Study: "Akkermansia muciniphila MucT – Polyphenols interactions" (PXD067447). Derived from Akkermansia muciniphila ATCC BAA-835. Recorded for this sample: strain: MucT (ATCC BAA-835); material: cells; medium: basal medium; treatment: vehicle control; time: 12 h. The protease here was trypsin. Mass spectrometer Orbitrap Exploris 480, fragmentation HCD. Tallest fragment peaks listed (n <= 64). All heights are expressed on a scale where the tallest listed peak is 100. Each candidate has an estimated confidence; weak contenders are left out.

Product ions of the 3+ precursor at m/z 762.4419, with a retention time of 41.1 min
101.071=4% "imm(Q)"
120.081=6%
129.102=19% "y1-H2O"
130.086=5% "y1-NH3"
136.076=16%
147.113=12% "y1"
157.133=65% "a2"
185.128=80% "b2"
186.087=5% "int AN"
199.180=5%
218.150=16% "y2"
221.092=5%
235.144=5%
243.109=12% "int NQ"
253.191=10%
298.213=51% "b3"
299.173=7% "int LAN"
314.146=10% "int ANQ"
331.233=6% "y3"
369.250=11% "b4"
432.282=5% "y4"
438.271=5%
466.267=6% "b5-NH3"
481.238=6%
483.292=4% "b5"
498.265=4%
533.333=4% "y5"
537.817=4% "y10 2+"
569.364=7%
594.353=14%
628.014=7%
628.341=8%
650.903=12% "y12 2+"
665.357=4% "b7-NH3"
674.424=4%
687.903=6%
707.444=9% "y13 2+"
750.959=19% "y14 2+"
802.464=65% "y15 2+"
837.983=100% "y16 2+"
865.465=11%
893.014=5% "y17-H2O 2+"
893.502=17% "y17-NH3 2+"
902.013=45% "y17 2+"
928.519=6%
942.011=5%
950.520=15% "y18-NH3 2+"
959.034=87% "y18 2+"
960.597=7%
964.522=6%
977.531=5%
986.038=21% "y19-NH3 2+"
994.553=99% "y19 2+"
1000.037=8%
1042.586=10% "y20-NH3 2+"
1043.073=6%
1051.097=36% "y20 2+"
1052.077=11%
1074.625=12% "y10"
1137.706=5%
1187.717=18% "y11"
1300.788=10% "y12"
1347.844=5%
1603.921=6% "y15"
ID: ALLANQACSLILNGRITTTLAK
ID confidence: 99%
Modifications: none
Elemental formula: C99H177N29O30S
Calculated monoisotopic mass: 2284.2937 Da
Precursor mass error: +4.5 ppm
Intensity explained: 83%
Backbone bonds with an ion: 16 of 21
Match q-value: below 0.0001
Protein: Large ribosomal subunit protein bL17 (rplQ, B2UL54)
Protein's organism: Akkermansia muciniphila
Neutral mass: 2284.304 Da